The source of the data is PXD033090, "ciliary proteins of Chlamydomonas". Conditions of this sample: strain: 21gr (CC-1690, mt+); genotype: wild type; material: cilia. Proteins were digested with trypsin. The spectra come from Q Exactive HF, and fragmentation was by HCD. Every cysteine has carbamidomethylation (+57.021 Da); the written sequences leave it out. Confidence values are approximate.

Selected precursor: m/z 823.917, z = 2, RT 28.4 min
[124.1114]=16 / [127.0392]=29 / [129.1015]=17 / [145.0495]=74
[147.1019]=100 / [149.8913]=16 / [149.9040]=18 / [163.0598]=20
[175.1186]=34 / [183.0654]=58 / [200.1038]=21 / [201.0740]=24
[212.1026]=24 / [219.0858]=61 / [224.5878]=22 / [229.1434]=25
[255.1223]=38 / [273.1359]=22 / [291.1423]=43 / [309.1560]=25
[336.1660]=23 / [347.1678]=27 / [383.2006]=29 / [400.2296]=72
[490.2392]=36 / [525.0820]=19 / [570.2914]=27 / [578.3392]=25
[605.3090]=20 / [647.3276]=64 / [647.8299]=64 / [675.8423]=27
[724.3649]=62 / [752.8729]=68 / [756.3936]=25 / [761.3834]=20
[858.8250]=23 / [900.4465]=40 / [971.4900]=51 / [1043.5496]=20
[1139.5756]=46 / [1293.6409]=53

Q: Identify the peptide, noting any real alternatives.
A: AAGPGPGPAAGSVAGEPQR
Conf.: very high

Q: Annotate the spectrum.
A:
| m/z | ion |
|---|---|
| 175.1186 | y1 |
| 400.2296 | y3 |
| 756.3936 | y7 |
| 900.4465 | y9 |
| 971.4900 | y10 |
| 1139.5756 | y12 |
| 570.2914 | y12 2+ |
| 1293.6409 | y14 |
| 647.3276 | y14 2+ |
| 675.8423 | y15 2+ |
| 724.3649 | y16 2+ |
| 752.8729 | y17 2+ |
| 200.1038 | b3 |
| 605.3090 | b8 |
| 383.2006 | y3-NH3 |
| 336.1660 | b5-H2O |
| 490.2392 | b7-H2O |
| 212.1026 | int GPG |
| 309.1560 | int GPGP |
| 647.8299 | y14 2+ isotope |

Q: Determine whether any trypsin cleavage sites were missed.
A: Missed sites: 0.

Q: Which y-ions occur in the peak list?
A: y1, y3, y7, y9, y10, y12, y14, y15, y16 and y17.

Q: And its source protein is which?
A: Uncharacterized protein (CHLRE_13g563006v5, A0A2K3CZ20), residues 312 to 330.